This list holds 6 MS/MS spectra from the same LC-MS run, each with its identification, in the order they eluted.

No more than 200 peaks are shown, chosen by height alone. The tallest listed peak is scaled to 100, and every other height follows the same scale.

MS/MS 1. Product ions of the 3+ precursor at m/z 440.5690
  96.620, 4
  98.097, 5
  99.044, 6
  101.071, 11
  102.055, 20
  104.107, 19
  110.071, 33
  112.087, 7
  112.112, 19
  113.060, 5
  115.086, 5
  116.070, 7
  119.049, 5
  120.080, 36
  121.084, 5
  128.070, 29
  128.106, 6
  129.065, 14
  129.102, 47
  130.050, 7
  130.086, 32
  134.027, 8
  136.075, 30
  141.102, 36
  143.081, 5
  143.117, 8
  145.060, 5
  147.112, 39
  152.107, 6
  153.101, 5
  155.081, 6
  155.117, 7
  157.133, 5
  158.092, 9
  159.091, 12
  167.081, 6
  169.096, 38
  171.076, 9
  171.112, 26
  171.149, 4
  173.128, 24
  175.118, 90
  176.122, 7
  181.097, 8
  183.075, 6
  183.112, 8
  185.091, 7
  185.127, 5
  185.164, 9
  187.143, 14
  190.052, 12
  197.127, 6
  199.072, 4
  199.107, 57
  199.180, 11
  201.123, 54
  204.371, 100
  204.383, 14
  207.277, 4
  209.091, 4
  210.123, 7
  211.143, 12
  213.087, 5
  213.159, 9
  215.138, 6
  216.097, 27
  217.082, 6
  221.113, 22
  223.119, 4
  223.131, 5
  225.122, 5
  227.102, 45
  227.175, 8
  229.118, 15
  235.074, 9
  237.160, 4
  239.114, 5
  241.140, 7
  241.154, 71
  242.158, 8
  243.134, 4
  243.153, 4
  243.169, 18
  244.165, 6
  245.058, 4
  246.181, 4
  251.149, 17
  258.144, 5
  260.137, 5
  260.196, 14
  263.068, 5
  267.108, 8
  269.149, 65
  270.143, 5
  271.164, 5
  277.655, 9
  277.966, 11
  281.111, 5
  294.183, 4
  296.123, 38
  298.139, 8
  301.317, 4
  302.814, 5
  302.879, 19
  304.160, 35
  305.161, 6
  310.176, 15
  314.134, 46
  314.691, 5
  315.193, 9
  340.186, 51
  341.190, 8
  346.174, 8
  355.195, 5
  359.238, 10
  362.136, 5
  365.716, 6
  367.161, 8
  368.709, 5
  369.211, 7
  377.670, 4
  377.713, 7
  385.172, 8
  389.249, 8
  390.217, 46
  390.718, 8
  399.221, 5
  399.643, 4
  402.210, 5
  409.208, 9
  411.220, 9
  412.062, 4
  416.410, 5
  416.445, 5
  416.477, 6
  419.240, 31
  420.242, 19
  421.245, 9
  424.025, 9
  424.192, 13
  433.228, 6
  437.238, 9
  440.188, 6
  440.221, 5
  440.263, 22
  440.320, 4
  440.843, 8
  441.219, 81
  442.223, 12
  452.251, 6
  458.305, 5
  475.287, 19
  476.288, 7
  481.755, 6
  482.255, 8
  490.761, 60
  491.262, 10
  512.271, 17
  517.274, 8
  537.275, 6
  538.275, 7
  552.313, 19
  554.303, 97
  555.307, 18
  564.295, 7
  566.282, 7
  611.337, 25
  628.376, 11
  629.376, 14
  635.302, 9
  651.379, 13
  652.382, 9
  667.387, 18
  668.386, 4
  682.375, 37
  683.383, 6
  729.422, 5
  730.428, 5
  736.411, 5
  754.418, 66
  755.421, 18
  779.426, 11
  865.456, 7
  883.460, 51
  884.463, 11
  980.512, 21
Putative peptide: [+26.0157]-LEAPESILHER
Estimated probability: 85%
Alternative assignments: -
Explained intensity: 36%; Source protein: Titin (Ttn, A2ASS6); Neutral mass: 1318.685 Da
Peak annotations: 175.118 = y1 | 304.160 = y2 | 221.113 = y3++ | 554.303 = y4 | 277.655 = y4++ | 667.387 = y5 | 754.418 = y6 | 377.713 = y6++ | 883.460 = y7 | 980.512 = y8 | 490.761 = y8++ | 269.149 = b2 | 340.186 = b3 | 437.238 = b4 | 566.282 = b5 | 158.092 = y1-NH3 | 424.192 = y3-NH3 | 537.275 = y4-NH3 | 736.411 = y6-H2O | 368.709 = y6-H2O++ | 865.456 = y7-H2O | 433.228 = y7-H2O++ | 481.755 = y8-H2O++ | 517.274 = y9-H2O++ | 635.302 = b6-H2O | 112.112 = a1 | 241.154 = a2 | 296.123 = internal PES-H2O | 298.139 = internal EAP | 314.134 = internal PES | 385.172 = internal APES | 102.055 = imm. E | 110.071 = imm. H | 112.087 = imm. R-NH3 | 176.122 = y1 isotope | 242.158 = a2 isotope | 305.161 = y2 isotope | 341.190 = b3 isotope | 491.262 = y8++ isotope | 555.307 = y4 isotope | 668.386 = y5 isotope | 755.421 = y6 isotope | 884.463 = y7 isotope

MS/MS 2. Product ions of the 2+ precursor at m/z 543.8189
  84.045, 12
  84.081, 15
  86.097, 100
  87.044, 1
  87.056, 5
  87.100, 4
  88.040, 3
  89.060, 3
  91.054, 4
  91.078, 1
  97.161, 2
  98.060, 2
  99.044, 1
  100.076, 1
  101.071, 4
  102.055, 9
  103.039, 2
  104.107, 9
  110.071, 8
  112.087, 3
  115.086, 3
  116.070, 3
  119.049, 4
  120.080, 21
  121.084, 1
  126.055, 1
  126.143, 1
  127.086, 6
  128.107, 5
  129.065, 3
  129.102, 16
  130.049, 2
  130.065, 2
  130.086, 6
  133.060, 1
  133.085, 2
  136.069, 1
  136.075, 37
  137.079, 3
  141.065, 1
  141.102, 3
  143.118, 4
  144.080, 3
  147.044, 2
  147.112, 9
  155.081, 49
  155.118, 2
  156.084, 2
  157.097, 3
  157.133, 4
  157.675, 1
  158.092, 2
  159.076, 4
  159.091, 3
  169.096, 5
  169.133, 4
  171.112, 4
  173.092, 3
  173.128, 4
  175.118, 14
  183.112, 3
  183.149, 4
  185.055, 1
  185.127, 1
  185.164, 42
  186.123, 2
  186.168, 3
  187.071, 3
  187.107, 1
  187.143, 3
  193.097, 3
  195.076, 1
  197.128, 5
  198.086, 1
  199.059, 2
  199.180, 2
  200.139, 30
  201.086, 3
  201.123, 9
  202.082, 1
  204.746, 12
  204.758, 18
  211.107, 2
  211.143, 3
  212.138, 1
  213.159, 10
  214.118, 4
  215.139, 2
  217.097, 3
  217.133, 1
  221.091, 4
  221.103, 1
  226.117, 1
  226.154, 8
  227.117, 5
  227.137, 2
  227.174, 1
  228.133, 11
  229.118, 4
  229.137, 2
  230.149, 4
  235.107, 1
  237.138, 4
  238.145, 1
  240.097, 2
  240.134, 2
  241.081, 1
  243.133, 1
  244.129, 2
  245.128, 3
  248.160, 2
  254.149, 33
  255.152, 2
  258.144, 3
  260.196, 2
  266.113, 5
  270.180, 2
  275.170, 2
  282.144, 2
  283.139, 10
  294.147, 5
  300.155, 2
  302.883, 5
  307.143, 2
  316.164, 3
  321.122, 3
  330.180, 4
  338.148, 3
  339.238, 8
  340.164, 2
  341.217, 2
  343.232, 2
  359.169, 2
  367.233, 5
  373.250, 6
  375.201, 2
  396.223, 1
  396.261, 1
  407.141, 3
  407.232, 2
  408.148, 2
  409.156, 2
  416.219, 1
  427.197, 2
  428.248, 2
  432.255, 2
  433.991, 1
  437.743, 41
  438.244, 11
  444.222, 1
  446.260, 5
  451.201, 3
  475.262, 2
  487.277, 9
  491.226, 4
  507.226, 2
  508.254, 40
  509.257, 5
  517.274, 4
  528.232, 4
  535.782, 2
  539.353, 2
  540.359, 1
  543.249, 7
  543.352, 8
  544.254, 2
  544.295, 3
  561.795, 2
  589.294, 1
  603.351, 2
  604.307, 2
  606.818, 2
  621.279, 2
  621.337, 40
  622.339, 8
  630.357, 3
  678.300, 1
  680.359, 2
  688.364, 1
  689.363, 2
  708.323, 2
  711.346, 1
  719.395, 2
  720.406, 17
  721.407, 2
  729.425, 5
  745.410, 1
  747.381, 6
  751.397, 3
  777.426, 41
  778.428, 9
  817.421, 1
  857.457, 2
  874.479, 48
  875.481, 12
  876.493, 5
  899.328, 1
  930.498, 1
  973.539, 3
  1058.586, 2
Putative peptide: IVPGVIGLM[+31.9898]R
Estimated probability: 90%
Alternative assignments: -
Explained intensity: 52%; Source protein: Titin (Ttn, A2ASS6); Neutral mass: 1085.623 Da
Peak annotations: 175.118 = y1 | 338.148 = y2 | 508.254 = y4 | 621.337 = y5 | 720.406 = y6 | 777.426 = y7 | 874.479 = y8 | 437.743 = y8++ | 973.539 = y9 | 487.277 = y9++ | 213.159 = b2 | 367.233 = b4 | 158.092 = y1-NH3 | 321.122 = y2-NH3 | 491.226 = y4-NH3 | 604.307 = y5-NH3 | 857.457 = y8-NH3 | 185.164 = a2 | 339.238 = a4 | 127.086 = internal PG-CO | 129.102 = internal GV-CO | 143.118 = internal IG-CO | 155.081 = internal PG | 157.097 = internal GV | 169.133 = internal VP-CO | 171.112 = internal IG | 197.128 = internal VP | 254.149 = internal VPG | 270.180 = internal GVI | 86.097 = imm. L/I | 112.087 = imm. R-NH3 | 87.100 = imm. L/I isotope | 156.084 = internal PG isotope | 186.168 = a2 isotope | 255.152 = internal VPG isotope | 438.244 = y8++ isotope | 509.257 = y4 isotope | 622.339 = y5 isotope | 721.407 = y6 isotope | 778.428 = y7 isotope | 875.481 = y8 isotope

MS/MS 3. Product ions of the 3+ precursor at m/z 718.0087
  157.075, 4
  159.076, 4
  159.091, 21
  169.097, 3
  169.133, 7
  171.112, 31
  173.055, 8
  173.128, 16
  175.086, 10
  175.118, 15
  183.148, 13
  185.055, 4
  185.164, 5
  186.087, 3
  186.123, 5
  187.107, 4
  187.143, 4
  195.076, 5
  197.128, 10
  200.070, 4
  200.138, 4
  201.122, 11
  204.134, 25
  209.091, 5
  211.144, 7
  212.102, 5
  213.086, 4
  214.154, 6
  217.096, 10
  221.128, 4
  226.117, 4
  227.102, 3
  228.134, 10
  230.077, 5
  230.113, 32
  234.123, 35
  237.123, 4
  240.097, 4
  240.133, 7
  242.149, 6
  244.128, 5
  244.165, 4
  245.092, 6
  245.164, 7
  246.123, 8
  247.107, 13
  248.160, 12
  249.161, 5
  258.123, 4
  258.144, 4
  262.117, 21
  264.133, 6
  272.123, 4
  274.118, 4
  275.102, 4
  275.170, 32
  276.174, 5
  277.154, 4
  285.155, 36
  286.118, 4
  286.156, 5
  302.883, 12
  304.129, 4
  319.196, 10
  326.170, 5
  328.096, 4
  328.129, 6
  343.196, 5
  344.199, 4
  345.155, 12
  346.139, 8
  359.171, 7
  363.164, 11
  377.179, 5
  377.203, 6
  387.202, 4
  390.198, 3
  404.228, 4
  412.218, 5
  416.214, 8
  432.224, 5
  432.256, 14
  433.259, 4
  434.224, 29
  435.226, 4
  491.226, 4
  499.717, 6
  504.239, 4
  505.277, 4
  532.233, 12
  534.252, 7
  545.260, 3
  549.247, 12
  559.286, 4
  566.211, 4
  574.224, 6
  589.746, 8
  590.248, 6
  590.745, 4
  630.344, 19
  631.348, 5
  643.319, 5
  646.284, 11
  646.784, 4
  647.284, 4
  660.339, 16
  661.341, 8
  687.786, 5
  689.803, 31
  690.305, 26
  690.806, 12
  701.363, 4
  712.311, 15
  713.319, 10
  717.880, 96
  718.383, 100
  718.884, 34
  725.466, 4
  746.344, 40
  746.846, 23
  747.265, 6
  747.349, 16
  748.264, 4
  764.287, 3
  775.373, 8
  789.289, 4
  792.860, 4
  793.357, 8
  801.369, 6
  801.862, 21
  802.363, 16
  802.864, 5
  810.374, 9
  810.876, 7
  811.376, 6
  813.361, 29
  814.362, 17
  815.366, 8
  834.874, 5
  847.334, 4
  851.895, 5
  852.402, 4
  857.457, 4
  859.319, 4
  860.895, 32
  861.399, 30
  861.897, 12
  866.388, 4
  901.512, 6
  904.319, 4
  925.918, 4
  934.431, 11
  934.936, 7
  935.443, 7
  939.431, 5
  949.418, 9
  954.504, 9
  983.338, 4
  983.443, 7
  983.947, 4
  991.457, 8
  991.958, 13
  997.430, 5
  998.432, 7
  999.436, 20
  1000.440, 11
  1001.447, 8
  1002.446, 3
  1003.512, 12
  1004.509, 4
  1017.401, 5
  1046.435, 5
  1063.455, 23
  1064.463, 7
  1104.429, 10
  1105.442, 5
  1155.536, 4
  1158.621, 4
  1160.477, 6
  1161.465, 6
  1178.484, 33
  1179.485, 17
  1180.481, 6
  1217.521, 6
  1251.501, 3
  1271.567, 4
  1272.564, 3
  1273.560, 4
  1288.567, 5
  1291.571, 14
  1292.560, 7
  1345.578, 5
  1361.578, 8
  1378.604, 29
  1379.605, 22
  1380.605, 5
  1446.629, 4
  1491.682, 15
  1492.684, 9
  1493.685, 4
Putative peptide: GINFTQLSIDNC[+71.0371]DRNDAGK
Estimated probability: 90%
Alternative assignments: -
Explained intensity: 51%; Source protein: Titin (Ttn, A2ASS6); Neutral mass: 2151.004 Da
Peak annotations: 204.134 = y2 | 275.170 = y3 | 390.198 = y4 | 504.239 = y5 | 660.339 = y6 | 775.373 = y7 | 949.418 = y8 | 1063.455 = y9 | 532.233 = y9++ | 1178.484 = y10 | 589.746 = y10++ | 1291.571 = y11 | 646.284 = y11++ | 1378.604 = y12 | 689.803 = y12++ | 1491.682 = y13 | 746.344 = y13++ | 810.374 = y14++ | 860.895 = y15++ | 934.431 = y16++ | 991.457 = y17++ | 171.112 = b2 | 285.155 = b3 | 432.224 = b4 | 939.431 = b16++ | 186.123 = y2-H2O | 187.107 = y2-NH3 | 258.144 = y3-NH3 | 1046.435 = y9-NH3 | 1160.477 = y10-H2O | 1161.465 = y10-NH3 | 1273.560 = y11-H2O | 1361.578 = y12-NH3 | 801.369 = y14-H2O++ | 801.862 = y14-NH3++ | 851.895 = y15-H2O++ | 925.918 = y16-NH3++ | 643.319 = b6-H2O | 404.228 = a4 | 173.128 = internal LS-CO | 200.138 = internal IN-CO | 201.122 = internal LS | 212.102 = internal TQ-H2O | 214.154 = internal QL-CO | 228.134 = internal IN | 230.077 = internal DN | 230.113 = internal TQ | 234.123 = internal NF-CO | 242.149 = internal QL | 262.117 = internal NF | 343.196 = internal TQL | 345.155 = internal NFT-H2O | 359.171 = internal FTQ-H2O | 363.164 = internal NFT | 377.179 = internal FTQ | 491.226 = internal NFTQ | 276.174 = y3 isotope | 286.156 = b3 isotope | 590.248 = y10++ isotope | 590.745 = y10++ 2nd isotope | 646.784 = y11++ isotope | 647.284 = y11++ 2nd isotope | 661.341 = y6 isotope | 690.305 = y12++ isotope | 690.806 = y12++ 2nd isotope | 746.846 = y13++ isotope | 747.349 = y13++ 2nd isotope | 802.363 = y14-NH3++ isotope | 802.864 = y14-NH3++ 2nd isotope | 810.876 = y14++ isotope | 811.376 = y14++ 2nd isotope | 852.402 = y15-H2O++ isotope | 861.399 = y15++ isotope | 861.897 = y15++ 2nd isotope | 934.936 = y16++ isotope | 935.443 = y16++ 2nd isotope | 991.958 = y17++ isotope | 1064.463 = y9 isotope | 1179.485 = y10 isotope | 1180.481 = y10 2nd isotope | 1379.605 = y12 isotope | 1380.605 = y12 2nd isotope | 1492.684 = y13 isotope | 1493.685 = y13 2nd isotope

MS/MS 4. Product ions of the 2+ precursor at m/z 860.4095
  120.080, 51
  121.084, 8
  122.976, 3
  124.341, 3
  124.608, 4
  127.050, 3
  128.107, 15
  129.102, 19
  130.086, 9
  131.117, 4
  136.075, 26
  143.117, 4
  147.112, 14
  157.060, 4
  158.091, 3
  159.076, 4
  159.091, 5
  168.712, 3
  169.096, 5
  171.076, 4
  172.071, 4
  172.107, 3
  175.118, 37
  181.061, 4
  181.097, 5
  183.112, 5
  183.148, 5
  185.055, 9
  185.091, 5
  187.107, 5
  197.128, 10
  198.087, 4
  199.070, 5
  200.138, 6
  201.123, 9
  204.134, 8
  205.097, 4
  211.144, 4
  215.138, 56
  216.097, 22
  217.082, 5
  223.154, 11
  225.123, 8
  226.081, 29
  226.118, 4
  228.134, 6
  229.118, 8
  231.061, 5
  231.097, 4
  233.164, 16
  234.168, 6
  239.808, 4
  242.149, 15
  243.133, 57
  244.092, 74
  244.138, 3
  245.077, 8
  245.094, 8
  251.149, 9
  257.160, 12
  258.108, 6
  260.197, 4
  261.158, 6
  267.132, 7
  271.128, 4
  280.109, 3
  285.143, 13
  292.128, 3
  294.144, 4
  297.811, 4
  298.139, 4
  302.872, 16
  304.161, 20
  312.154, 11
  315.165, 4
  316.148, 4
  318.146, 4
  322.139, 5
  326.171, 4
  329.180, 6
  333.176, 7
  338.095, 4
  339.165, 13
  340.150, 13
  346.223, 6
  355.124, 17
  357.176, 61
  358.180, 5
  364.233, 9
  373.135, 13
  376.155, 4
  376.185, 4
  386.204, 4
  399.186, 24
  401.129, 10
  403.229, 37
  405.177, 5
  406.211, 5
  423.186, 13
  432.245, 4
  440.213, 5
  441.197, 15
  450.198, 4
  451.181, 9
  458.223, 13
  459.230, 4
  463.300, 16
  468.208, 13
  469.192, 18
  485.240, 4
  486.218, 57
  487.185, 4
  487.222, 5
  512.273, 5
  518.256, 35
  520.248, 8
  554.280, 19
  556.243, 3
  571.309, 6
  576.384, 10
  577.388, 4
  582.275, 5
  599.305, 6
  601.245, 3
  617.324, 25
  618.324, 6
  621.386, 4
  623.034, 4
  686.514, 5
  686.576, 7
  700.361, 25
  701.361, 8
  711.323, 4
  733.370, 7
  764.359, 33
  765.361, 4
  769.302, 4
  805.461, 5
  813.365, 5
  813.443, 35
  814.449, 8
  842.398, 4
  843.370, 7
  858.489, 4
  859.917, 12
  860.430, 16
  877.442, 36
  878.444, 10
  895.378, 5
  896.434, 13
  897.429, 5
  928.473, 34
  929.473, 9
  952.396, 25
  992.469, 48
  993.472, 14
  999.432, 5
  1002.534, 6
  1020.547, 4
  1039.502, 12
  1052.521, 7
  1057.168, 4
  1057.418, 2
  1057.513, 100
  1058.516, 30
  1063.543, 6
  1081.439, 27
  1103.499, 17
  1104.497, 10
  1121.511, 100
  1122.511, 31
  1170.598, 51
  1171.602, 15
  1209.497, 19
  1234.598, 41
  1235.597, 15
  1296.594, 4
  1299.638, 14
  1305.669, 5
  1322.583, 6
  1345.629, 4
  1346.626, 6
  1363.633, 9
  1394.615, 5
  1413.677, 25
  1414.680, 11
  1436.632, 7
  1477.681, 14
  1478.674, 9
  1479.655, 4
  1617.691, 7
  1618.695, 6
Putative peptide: LQ[+0.9840]NEIEDLM[+15.9949]VDVER
Estimated probability: 98%
Alternative assignments: -
Explained intensity: 60%; Neutral mass: 1718.804 Da
Peak annotations: 175.118 = y1 | 304.161 = y2 | 403.229 = y3 | 518.256 = y4 | 617.324 = y5 | 764.359 = y6 | 877.442 = y7 | 992.469 = y8 | 1121.511 = y9 | 1234.598 = y10 | 1363.633 = y11 | 1477.681 = y12 | 243.133 = b2 | 357.176 = b3 | 486.218 = b4 | 599.305 = b5 | 843.370 = b7 | 1103.499 = b9 | 158.091 = y1-NH3 | 386.204 = y3-NH3 | 700.361 = y6-CH4SO | 813.443 = y7-CH4SO | 928.473 = y8-CH4SO | 1057.513 = y9-CH4SO | 1170.598 = y10-CH4SO | 1299.638 = y11-CH4SO | 1345.629 = y11-H2O | 1413.677 = y12-CH4SO | 225.123 = b2-H2O | 339.165 = b3-H2O | 340.150 = b3-NH3 | 468.208 = b4-H2O | 469.192 = b4-NH3 | 582.275 = b5-NH3 | 711.323 = b6-NH3 | 215.138 = a2 | 329.180 = a3 | 458.223 = a4 | 571.309 = a5 | 201.123 = internal DL-CO | 216.097 = internal Q[+0.9840]N-CO | 217.082 = internal ED-CO | 229.118 = internal DL | 244.092 = internal Q[+0.9840]N | 245.077 = internal ED | 355.124 = internal Q[+0.9840]NE-H2O | 373.135 = internal Q[+0.9840]NE | 376.155 = internal DLM[+15.9949] | 244.138 = b2 isotope | 245.094 = internal Q[+0.9840]N isotope | 358.180 = b3 isotope | 459.230 = a4 isotope | 487.222 = b4 isotope | 618.324 = y5 isotope | 701.361 = y6-CH4SO isotope | 765.361 = y6 isotope | 814.449 = y7-CH4SO isotope | 878.444 = y7 isotope | 929.473 = y8-CH4SO isotope | 993.472 = y8 isotope | 1058.516 = y9-CH4SO isotope | 1104.497 = b9 isotope | 1122.511 = y9 isotope | 1171.602 = y10-CH4SO isotope | 1235.597 = y10 isotope | 1346.626 = y11-H2O isotope | 1414.680 = y12-CH4SO isotope | 1478.674 = y12 isotope

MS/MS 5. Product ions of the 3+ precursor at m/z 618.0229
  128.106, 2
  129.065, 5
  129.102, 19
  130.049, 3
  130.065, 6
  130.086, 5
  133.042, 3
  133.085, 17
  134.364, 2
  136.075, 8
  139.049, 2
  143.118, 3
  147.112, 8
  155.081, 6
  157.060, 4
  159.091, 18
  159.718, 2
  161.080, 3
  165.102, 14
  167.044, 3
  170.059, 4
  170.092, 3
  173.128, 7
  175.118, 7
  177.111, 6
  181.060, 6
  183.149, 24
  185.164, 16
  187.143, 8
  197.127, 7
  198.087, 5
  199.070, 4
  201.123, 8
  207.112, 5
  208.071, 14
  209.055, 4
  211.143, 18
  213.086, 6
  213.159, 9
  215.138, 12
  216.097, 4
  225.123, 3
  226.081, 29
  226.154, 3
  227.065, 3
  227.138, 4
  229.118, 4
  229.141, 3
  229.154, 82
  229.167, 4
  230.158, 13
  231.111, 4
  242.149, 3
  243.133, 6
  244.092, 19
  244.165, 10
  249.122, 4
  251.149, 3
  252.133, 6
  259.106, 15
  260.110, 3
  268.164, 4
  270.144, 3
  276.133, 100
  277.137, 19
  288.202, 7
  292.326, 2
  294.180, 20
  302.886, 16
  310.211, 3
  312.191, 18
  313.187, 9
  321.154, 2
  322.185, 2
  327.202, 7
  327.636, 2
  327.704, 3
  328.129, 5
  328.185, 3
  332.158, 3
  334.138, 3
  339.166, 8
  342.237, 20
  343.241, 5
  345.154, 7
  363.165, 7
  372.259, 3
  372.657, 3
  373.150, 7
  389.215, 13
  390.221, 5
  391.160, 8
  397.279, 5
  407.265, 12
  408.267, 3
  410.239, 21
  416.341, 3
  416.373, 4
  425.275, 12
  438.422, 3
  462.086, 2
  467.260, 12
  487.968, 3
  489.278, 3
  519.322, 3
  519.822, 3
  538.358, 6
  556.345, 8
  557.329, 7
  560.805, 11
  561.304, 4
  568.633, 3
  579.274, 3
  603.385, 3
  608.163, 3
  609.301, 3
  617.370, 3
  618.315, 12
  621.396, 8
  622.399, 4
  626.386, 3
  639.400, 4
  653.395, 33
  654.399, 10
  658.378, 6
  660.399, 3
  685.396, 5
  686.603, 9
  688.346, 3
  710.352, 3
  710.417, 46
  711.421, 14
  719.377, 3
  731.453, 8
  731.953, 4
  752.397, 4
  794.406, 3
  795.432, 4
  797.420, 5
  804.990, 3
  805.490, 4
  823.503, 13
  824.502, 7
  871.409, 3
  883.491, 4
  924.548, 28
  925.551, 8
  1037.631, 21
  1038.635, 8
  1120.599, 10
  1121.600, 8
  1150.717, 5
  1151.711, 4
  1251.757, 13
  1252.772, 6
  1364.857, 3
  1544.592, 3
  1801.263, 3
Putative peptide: [+42.0106]-NSFPITIITLGPPSKPK
Estimated probability: 85%
Alternative assignments: -
Explained intensity: 38%; Source protein: Titin (Ttn, A2ASS6); Neutral mass: 1851.047 Da
Peak annotations: 147.112 = y1 | 244.165 = y2 | 372.259 = y3 | 556.345 = y5 | 653.395 = y6 | 327.202 = y6++ | 710.417 = y7 | 823.503 = y8 | 924.548 = y9 | 1037.631 = y10 | 519.322 = y10++ | 1150.717 = y11 | 1251.757 = y12 | 626.386 = y12++ | 1364.857 = y13 | 731.453 = y14++ | 487.968 = y14+++ | 804.990 = y15++ | 157.060 = b1 | 244.092 = b2 | 391.160 = b3 | 129.102 = y1-H2O | 130.086 = y1-NH3 | 226.154 = y2-H2O | 227.138 = y2-NH3 | 805.490 = y8-H2O | 226.081 = b2-H2O | 227.065 = b2-NH3 | 373.150 = b3-H2O | 797.420 = b7-H2O | 129.065 = a1 | 216.097 = a2 | 363.165 = a3 | 252.133 = internal GPP | 268.164 = internal LGP | 294.180 = internal PIT-H2O | 312.191 = internal PIT | 313.187 = internal PSK | 332.158 = internal SFP | 339.166 = internal GPPS | 410.239 = internal PPSK | 425.275 = internal PITI | 538.358 = internal PITII | 327.704 = y6++ isotope | 519.822 = y10++ isotope | 654.399 = y6 isotope | 711.421 = y7 isotope | 731.953 = y14++ isotope | 824.502 = y8 isotope | 925.551 = y9 isotope | 1038.635 = y10 isotope | 1151.711 = y11 isotope

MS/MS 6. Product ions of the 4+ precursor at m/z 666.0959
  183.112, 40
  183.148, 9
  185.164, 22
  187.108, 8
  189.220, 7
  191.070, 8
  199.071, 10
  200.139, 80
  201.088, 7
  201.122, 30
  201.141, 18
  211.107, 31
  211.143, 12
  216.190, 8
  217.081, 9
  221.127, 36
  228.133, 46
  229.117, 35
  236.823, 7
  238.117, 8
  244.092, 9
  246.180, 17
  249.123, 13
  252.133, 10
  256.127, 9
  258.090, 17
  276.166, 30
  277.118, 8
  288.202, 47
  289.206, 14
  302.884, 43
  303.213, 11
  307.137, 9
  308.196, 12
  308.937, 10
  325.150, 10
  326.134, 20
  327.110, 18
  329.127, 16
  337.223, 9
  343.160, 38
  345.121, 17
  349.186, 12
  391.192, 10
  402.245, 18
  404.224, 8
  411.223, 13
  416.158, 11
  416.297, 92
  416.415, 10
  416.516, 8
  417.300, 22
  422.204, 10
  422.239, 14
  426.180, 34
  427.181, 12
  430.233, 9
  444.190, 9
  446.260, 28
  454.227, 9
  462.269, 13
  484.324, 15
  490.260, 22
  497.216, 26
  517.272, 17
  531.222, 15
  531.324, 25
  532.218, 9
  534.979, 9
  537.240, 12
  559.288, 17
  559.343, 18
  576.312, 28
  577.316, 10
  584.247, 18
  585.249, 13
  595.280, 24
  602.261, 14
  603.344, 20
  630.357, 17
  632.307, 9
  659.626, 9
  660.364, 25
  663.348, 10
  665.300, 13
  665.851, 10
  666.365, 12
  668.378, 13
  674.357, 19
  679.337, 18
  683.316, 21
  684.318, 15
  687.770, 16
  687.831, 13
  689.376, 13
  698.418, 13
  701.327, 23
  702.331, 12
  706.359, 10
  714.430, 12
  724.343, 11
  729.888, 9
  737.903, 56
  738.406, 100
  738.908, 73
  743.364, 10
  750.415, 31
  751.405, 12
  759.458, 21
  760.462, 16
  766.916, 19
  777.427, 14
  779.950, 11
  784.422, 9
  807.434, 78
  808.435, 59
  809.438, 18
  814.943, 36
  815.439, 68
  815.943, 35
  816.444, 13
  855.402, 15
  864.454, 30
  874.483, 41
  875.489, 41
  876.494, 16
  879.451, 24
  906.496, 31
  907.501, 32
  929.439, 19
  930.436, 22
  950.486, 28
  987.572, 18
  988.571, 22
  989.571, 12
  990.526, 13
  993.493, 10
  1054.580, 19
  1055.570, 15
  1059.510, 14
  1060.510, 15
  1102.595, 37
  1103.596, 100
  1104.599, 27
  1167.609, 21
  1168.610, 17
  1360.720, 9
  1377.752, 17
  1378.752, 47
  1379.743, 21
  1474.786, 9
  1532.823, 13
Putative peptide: APC[+57.0215]SVSVLDTPGPPINFVFEDIRK with an M+3 precursor
Estimated probability: 99%
Alternative assignments: -
Explained intensity: 44%; Source protein: Titin (Ttn, A2ASS6); Neutral mass: 2660.354 Da (M+3 peak)
Peak annotations: 303.213 = y2 | 416.297 = y3 | 531.324 = y4 | 660.364 = y5 | 807.434 = y6 | 404.224 = y6++ | 906.496 = y7 | 1167.609 = y9 | 1377.752 = y11 | 689.376 = y11++ | 1474.786 = y12 | 737.903 = y12++ | 814.943 = y14++ | 777.427 = y21+++ | 329.127 = b3 | 416.158 = b4 | 602.261 = b6 | 701.327 = b7 | 929.439 = b9 | 200.139 = y3-NH3++ | 1360.720 = y11-NH3 | 497.216 = b5-H2O | 584.247 = b6-H2O | 683.316 = b7-H2O | 238.117 = internal TPG-H2O | 252.133 = internal PGP | 256.127 = internal TPG | 308.196 = internal PPI | 327.110 = internal PC[+57.0215]S-H2O | 345.121 = internal PC[+57.0215]S | 349.186 = internal PGPP | 422.239 = internal PPIN | 444.190 = internal PC[+57.0215]SV | 462.269 = internal PGPPI | 531.222 = internal PC[+57.0215]SVS | 576.312 = internal PGPPIN | 668.378 = internal PPINFV | 417.300 = y3 isotope | 577.316 = internal PGPPIN isotope | 585.249 = b6-H2O isotope | 684.318 = b7-H2O isotope | 702.331 = b7 isotope | 738.406 = y12++ isotope | 738.908 = y12++ 2nd isotope | 808.435 = y6 isotope | 809.438 = y6 2nd isotope | 815.439 = y14++ isotope | 815.943 = y14++ 2nd isotope | 816.444 = y14++ 3rd isotope | 907.501 = y7 isotope | 930.436 = b9 isotope | 1168.610 = y9 isotope | 1378.752 = y11 isotope

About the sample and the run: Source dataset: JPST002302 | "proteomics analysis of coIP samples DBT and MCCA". Derived from Mus musculus. Experimental condition: genotype: wild type; treatment: anti-MCCA antibody pull-down. Peptides were generated by digestion with trypsin. The peptide ions were fragmented by HCD; the mass spectrometer was Q Exactive.